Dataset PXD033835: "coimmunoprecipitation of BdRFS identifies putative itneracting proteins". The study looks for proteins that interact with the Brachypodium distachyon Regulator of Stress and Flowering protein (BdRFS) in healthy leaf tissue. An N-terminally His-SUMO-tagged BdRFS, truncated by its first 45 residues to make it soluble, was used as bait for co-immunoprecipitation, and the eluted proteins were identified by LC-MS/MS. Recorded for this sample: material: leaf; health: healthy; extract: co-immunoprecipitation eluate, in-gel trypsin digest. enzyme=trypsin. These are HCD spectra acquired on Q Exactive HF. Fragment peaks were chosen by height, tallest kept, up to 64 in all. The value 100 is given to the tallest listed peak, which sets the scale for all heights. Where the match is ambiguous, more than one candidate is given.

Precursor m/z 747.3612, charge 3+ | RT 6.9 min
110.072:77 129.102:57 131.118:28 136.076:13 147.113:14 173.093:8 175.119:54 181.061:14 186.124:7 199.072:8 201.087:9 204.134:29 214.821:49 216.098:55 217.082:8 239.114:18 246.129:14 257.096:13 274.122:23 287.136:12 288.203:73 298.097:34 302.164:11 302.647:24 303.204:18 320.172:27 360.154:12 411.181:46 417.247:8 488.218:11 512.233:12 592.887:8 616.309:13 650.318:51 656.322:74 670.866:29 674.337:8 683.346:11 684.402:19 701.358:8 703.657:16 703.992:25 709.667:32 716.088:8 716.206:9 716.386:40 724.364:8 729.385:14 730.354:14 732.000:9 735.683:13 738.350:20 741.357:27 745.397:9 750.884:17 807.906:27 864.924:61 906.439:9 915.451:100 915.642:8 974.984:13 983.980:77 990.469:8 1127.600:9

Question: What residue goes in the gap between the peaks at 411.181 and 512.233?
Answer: Observed 101.052, residue mass 101.048, matched to threonine (T).

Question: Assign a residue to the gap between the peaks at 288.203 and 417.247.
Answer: gap=129.044; residue=glutamate (E); residue mass=129.043

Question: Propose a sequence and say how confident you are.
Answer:
  IC[+57.0215]HTNNC[+57.0215]PVGVASQREELR (99%)

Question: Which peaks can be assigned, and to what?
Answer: H immonium at 110.07 | y1 at 175.12 | internal TN at 216.10 | internal HT at 239.11 | a2 at 246.13 | b2 at 274.12 | internal ASQ at 287.14 | y2 at 288.20 | internal C[+57.0215]H at 298.10 | b3 at 411.18 | y3 at 417.25 | b4 at 512.23 | y17³⁺ at 656.32 | y12²⁺ at 670.87 | y18³⁺ at 709.67 | precursor-H2O³⁺ at 741.36 | y13²⁺ at 750.88 | y14²⁺ at 807.91 | y15²⁺ at 864.92 | y16-H2O²⁺ at 906.44 | y16²⁺ at 915.45 | y17-H2O²⁺ at 974.98 | y17²⁺ at 983.98